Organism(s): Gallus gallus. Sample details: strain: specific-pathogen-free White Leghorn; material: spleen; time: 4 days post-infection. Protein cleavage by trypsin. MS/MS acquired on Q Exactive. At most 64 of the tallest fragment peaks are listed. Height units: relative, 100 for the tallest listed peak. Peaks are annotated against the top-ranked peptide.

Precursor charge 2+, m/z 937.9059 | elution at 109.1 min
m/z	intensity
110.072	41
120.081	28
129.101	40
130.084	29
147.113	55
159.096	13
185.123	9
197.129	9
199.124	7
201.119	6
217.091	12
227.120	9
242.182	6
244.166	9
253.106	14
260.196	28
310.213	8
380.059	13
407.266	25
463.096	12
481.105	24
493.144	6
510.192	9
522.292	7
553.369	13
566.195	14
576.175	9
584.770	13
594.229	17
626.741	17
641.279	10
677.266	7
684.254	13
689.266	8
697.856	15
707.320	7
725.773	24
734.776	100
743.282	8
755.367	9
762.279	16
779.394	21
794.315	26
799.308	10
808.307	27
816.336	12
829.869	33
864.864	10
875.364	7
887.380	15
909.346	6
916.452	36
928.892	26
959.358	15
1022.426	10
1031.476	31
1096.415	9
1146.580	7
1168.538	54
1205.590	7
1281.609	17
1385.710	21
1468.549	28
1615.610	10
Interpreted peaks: {"imm. H": 110.07, "imm. F": 120.08, "y1-18": 129.10, "y1-17": 130.08, "y1": 147.11, "y2": 260.20, "internal-N[+0.9840]C[+45.9877]D": 380.06, "y3": 407.27, "b4-18": 463.10, "b4": 481.11, "internal-N[+0.9840]C[+45.9877]DL": 493.14, "y4": 522.29, "b5-18": 576.18, "y10^2": 584.77, "b12^2": 677.27, "b6-18": 689.27, "y12^2": 697.86, "b13-18^2": 725.77, "b13^2": 734.78, "y13^2": 755.37, "y7": 779.39, "b14-18^2": 799.31, "b14^2": 808.31, "y14^2": 829.87, "b15^2": 864.86, "y15^2": 887.38, "y8": 916.45, "precursor-18^2": 928.89, "b8": 959.36, "y9": 1031.48, "b9": 1096.42, "y10": 1168.54, "y11": 1281.61, "b13": 1468.55, "b14": 1615.61}
Likeliest peptide: TN[+0.9840]C[+45.9877]DLLHDHGEADFLK
Estimated confidence: 99%
Calculated monoisotopic mass: 1873.7975 Da; Mass error: -0.1 ppm; Intensity explained: 72%; From protein: Albumin (ALB, P19121); Protein's organism: Gallus gallus; Precursor neutral mass: 1873.797 Da; Residues the ladder does not order: G10-A12